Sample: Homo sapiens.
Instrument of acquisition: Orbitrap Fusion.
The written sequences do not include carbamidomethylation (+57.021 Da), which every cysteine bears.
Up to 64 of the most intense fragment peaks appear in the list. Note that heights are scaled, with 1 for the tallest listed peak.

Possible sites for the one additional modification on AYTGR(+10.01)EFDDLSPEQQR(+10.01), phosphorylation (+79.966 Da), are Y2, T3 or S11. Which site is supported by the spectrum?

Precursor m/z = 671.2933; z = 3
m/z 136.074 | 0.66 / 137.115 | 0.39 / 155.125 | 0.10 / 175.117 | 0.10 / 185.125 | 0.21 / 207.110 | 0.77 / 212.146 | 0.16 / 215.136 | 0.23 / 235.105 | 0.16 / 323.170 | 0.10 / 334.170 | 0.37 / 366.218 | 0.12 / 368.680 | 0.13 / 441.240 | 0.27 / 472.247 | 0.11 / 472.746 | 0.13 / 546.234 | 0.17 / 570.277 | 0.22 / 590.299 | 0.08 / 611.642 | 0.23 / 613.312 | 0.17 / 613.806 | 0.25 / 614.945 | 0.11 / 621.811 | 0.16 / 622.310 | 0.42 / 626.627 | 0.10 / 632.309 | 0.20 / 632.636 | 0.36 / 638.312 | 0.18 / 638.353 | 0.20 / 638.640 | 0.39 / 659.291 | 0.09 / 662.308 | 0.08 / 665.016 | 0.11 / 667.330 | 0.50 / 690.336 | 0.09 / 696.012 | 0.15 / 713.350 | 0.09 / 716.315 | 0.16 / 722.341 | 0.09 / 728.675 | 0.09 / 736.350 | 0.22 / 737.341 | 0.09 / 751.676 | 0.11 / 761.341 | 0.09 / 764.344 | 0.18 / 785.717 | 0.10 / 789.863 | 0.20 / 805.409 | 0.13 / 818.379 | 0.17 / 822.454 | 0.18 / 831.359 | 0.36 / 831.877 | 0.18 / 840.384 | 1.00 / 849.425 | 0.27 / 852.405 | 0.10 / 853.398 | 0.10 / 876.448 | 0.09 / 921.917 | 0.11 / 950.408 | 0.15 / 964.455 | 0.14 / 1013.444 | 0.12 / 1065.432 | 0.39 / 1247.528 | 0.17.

site: S11 | peptide: AYTGR(+10.01)EFDDLS(+79.97)PEQQR(+10.01). A fit to b8 at 950.408 and b9 at 1065.432 is obtained with S11 and not with T3. The assignment to S11 agrees with b2 at 235.105, b8 at 950.408 and b9 at 1065.432, while the assignment to Y2 does not.

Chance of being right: 99%
Ion assignments: 840.384 -> y14-H3PO4^2, 207.110 -> a2, 136.074 -> immonium Y, 667.330 -> y5, 638.640 -> precursor-H3PO4^3, 1065.432 -> b9, 334.170 -> y5^2, 441.240 -> y3, 849.425 -> y7-H3PO4, 570.277 -> y4, 736.350 -> y6-H3PO4, 185.125 -> y1, 789.863 -> y13-H3PO4^2, 1247.528 -> b11-H3PO4, 235.105 -> b2, 950.408 -> b8, 964.455 -> y8-H3PO4, 368.680 -> y6-H3PO4^2, 921.917 -> y15-H3PO4^2, 761.341 -> y12-H3PO4^2, 737.341 -> y6-H3PO4 13C